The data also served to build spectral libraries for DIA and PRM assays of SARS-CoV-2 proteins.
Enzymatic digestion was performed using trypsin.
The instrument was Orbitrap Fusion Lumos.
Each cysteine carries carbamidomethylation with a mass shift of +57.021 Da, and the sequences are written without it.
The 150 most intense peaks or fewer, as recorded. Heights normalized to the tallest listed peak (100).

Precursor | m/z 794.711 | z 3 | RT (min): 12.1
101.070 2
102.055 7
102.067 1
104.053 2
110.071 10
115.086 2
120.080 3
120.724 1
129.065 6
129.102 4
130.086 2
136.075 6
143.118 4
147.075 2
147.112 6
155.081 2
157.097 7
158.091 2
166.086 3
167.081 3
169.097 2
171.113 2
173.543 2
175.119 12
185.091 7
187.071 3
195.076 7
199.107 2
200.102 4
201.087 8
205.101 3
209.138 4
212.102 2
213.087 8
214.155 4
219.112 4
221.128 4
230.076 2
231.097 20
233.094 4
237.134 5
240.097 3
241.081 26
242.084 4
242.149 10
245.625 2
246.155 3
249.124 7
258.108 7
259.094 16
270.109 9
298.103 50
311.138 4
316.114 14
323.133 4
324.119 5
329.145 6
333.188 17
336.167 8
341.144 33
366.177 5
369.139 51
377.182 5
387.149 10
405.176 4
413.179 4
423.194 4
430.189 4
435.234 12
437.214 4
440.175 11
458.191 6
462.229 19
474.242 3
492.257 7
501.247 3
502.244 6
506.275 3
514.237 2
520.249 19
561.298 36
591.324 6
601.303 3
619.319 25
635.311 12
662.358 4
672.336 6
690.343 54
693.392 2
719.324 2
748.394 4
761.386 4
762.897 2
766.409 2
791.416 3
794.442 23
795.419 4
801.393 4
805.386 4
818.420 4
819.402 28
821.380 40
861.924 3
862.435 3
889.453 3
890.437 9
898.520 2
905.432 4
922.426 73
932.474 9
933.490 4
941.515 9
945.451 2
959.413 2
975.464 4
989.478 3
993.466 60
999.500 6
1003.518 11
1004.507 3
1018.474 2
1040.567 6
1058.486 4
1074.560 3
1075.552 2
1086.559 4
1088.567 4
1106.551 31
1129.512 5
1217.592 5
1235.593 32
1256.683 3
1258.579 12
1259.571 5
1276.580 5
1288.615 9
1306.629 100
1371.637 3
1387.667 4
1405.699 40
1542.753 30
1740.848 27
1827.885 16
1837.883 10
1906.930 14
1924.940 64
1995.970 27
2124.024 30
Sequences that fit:
  EEGAAPSPTHVAELATMEVESAR: 0.99
Modified residues: none | Calculated mass: 2381.1169 Da | Explained intensity: 75% | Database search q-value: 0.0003 | Measured neutral mass: 2381.111 Da | Residues whose order the peaks leave open: P8-T9
Peak assignments: internal GA-CO at 101.070, a1 at 102.055, immonium M at 104.053, immonium H at 110.071, internal GA at 129.065, internal VA-CO at 143.118, internal PS-CO at 157.097, y1-NH3 at 158.091, internal PS-H2O at 167.081, internal AP at 169.097, internal VA at 171.113, y1 at 175.119, internal PS at 185.091, internal EG at 187.071, internal PT at 199.107, internal GAA at 200.102, internal AE at 201.087, internal TM-CO at 205.101, internal HV-CO at 209.138, a2 at 231.097, internal TM at 233.094, internal HV at 237.134, internal EGA-H2O at 240.097, b2-H2O at 241.081, b2-H2O iso1 at 242.084, y2 at 246.155, internal EGA at 258.108, b2 at 259.094, b3-H2O at 298.103, b3 at 316.114, internal EGAA at 329.145, y3 at 333.188, internal PTH at 336.167, b4-H2O at 369.139, b4 at 387.149, a5 at 430.189, internal PTHV at 435.234, internal HVAE at 437.214, b5-H2O at 440.175, b5 at 458.191, y4 at 462.229, internal PTHVA at 506.275, internal PSPTH at 520.249, y5 at 561.298, internal PSPTHV at 619.319, internal PTHVAE at 635.311, y6-H2O at 672.336, y6 at 690.343, y7 at 821.380, y16-H2O²⁺ at 861.924, y17-H2O²⁺ at 905.432, y8 at 922.426, b10-H2O at 959.413, y9-H2O at 975.464, y19-H2O²⁺ at 989.478, y9 at 993.466, b11-H2O at 1058.486, y10 at 1106.551, y11-H2O at 1217.592, y11 at 1235.593, b13-H2O at 1258.579, b13 at 1276.580, y12-H2O at 1288.615, y12 at 1306.629, b14-H2O at 1371.637, y13 at 1405.699, y14 at 1542.753, y16 at 1740.848, y17 at 1827.885, y18-H2O at 1906.930, y18 at 1924.940, y19 at 1995.970, y21 at 2124.024